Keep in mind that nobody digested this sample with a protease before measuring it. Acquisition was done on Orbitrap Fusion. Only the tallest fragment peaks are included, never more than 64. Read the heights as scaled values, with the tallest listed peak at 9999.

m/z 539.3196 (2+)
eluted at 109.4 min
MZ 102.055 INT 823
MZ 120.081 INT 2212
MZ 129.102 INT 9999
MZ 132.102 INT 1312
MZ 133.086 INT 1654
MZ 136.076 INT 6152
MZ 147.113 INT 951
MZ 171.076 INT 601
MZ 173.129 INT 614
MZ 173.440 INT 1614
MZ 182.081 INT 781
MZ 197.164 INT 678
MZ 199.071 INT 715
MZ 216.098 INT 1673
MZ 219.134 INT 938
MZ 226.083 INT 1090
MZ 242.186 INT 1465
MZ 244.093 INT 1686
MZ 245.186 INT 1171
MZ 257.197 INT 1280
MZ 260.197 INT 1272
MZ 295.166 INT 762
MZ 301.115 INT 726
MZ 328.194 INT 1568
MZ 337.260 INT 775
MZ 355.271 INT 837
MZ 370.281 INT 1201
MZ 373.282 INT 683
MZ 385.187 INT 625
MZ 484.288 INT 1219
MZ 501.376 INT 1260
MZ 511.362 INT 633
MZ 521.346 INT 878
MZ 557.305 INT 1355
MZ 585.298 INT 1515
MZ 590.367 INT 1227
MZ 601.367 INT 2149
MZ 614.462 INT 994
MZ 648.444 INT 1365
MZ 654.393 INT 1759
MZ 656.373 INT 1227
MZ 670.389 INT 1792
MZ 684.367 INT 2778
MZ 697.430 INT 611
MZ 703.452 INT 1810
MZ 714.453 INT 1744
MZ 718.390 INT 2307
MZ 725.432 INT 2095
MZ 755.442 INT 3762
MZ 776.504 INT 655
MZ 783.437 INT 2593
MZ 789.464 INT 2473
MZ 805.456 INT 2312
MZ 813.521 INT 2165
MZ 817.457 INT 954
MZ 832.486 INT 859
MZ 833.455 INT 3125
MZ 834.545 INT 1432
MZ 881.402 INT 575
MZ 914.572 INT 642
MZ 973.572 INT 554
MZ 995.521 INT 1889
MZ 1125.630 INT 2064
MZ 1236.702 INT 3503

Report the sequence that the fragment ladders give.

In neutral form, the 2+ precursor at m/z 539.3196 has a mass of 1076.625 Da.

Reading the y ions from the C-terminus, with water plus a proton (19.018) as the start:
y1 132.102: +113.084 = L/I
y2 245.186: +113.084 = L/I
y3 373.282: +128.096 = K
y4 501.376: +128.094 = K
y5 614.462: +113.086 = L/I
y7 834.545: +220.083 = perhaps G + Y (order unknown)
From the last y ion up to MH+: 243.09 = perhaps D + Q, or E + N, or G + W (order unknown)

b series, read from the N-terminus, beginning at a proton (1.007):
b2 244.093: +243.086 = perhaps D + Q, or E + N, or G + W (order unknown)
b3 301.115: +57.022 = G
b(n) 833.455: +532.340 = a gap (residues unknown)
Between the last b ion and the whole peptide (MH+ - H2O): 226.17 = maybe L/I + L/I

Across the two ladders, b 301.115 to the complement of y 614.462: 163.06 = Y

What the steps support is (243.086 Da)GYLKKLL; they leave the rest open. Each L may be isoleucine.

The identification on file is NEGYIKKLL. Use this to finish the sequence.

The gap of 243.086 is NE, calculated 243.086.
Peptide mass: 1076.623 Da (calculated).

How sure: very high, 99%
Interpreted peaks: immonium E 102.055; y_1 132.102; immonium Y 136.076; a_2 216.098; b_2-H2O 226.083; b_2 244.093; y_2 245.186; b_3 301.115; y_3-H2O 355.271; int IKK 370.281; y_3 373.282; y_4 501.376; y_5 614.462; a_7 805.456; b_7 833.455; y_7 834.545